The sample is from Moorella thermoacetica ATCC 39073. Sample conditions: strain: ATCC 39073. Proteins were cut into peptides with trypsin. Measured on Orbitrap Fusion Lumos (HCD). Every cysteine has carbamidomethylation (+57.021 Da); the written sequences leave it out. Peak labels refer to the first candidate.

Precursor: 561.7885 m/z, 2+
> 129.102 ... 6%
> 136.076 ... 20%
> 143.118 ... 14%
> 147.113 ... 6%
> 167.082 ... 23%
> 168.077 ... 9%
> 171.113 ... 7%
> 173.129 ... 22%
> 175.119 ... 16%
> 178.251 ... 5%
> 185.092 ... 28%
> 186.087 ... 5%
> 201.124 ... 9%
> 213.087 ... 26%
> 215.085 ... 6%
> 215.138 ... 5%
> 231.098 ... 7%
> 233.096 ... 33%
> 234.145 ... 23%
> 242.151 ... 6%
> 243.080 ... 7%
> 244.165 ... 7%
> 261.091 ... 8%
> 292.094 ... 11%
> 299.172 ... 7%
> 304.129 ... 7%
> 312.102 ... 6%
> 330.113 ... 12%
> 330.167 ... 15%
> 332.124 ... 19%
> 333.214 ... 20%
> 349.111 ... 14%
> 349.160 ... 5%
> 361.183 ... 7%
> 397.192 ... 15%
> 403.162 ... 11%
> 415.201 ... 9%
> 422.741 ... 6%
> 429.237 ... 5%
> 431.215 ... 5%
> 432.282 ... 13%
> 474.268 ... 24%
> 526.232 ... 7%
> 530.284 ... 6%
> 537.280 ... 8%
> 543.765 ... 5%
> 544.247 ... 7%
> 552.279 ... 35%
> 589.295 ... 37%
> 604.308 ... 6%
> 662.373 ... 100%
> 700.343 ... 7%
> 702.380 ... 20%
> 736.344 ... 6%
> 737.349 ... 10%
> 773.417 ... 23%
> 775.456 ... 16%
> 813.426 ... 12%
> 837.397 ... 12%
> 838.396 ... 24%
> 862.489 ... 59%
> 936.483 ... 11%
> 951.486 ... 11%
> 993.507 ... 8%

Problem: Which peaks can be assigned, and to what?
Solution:
m/z 147.113: y1
m/z 234.145: y2
m/z 333.214: y3
m/z 432.282: y4
m/z 662.373: y6
m/z 775.456: y7
m/z 862.489: y8
m/z 261.091: b2
m/z 129.102: y1-H2O
m/z 422.741: y8-H2O^2
m/z 243.080: b2-H2O
m/z 330.113: b3-H2O
m/z 544.247: b5-H2O
m/z 233.096: a2
m/z 330.167: int TEV
m/z 429.237: int TEVV
m/z 431.215: int SITE

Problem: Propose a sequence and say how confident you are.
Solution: EMSITEVVSK
Confidence: 99%
Could also be: none close

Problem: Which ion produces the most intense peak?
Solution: The ion observed at m/z 662.373 is y6. It represents the last 6 residues (TEVVSK), charge 1+.